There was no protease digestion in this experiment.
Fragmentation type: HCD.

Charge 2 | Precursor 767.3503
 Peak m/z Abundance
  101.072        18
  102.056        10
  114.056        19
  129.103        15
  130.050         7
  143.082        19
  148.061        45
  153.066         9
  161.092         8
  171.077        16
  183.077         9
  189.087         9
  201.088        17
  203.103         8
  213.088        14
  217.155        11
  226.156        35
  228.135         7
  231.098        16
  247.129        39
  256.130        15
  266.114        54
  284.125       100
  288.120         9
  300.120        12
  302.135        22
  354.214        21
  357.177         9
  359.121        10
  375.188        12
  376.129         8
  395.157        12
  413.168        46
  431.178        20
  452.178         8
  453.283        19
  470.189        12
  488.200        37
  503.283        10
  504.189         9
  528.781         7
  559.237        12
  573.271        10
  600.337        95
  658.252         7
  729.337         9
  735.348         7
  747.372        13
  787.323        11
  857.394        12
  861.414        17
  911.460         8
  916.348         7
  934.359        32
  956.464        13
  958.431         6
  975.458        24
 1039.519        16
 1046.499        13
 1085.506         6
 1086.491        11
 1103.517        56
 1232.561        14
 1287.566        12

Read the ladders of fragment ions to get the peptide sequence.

Neutral precursor mass: 1532.686 Da, from m/z 767.3503 at charge 2+.

y series (read from the C-terminus; start 19.018, water plus a proton):
y1 148.061: +129.043 = E
y2 247.129: +99.068 = V
y3 375.188: +128.059 = Q
y4 503.283: +128.095 = K
y5 600.337: +97.054 = P
y6 747.372: +147.035 = M(+15.99)
y7 861.414: +114.042 = N
y8 975.458: +114.044 = N
y9 1046.499: +71.041 = A
y10 1103.517: +57.018 = G
y11 1232.561: +129.044 = E
The whole peptide (MH+) lies 301.13 above the last y ion, matching a stretch of undetermined residues

b series | from N-terminus | start H+ (1.007):
b1 114.056: +113.049 = A with the terminal +42.01
b2 201.088: +87.032 = S
b3 302.135: +101.047 = T
b4 431.178: +129.043 = E
b5 488.200: +57.022 = G
b6 559.237: +71.037 = A
b8 787.323: +228.086 = a mass that would fit M + P, or N + N
b9 934.359: +147.036 = M(+15.99)
b 1287.566: +353.207 = a stretch of undetermined residues
Final b -> MH+ less water: 228.12 = a mass that would fit D + L/I, or E + V

Result: [+42.0106]-ASTEGANNM[+15.9949]PKQVE, 1532.678 Da (calculated).

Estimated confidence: very high
Matched peaks: 148.061 y1, 247.129 y2, 375.188 y3, 503.283 y4, 600.337 y5, 747.372 y6, 861.414 y7, 975.458 y8, 1046.499 y9, 1103.517 y10, 1232.561 y11, 114.056 b1, 201.088 b2, 302.135 b3, 431.178 b4, 488.200 b5, 559.237 b6, 787.323 b8, 934.359 b9, 1287.566 b12, 130.050 y1-H2O, 357.177 y3-H2O, 911.460 y8-CH4SO, 958.431 y8-NH3, 1039.519 y10-CH4SO, 1085.506 y10-H2O, 1086.491 y10-NH3, 183.077 b2-H2O, 284.125 b3-H2O, 413.168 b4-H2O, 470.189 b5-H2O, 916.348 b9-H2O, 735.348 p-CH4SO^2, 161.092 internal-ST-CO, 171.077 internal-ST-H2O, 189.087 internal-ST, 203.103 internal-TE-CO, 213.088 internal-TE-H2O, 226.156 internal-PK, 228.135 internal-QV, 231.098 internal-TE, 288.120 internal-TEG, 354.214 internal-PKQ, 376.129 internal-NNM[+15.9949], 453.283 internal-PKQV, 101.072 imm(Q), 102.056 imm(E)